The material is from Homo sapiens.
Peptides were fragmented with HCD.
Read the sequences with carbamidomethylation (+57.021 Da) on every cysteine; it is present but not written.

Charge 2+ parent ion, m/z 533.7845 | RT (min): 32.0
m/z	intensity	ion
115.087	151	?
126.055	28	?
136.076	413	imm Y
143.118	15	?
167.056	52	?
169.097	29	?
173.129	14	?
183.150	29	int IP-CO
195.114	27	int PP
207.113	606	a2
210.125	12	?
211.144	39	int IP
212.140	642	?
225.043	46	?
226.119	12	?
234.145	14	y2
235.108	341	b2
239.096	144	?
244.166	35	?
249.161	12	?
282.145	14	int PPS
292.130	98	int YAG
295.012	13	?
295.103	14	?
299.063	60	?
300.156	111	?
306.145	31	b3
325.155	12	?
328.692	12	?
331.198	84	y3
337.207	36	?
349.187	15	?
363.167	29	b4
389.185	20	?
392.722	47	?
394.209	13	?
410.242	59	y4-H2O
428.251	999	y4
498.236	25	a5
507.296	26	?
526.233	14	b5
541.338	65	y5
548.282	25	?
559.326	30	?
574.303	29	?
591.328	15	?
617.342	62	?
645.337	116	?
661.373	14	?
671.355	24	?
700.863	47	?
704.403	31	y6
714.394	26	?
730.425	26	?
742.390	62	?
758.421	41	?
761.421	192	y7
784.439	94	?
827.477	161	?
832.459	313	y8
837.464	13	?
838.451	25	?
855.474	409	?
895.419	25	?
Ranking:
- AYAGYIPPSK	99%
Mass error: +4.6 ppm
Explained intensity: 55%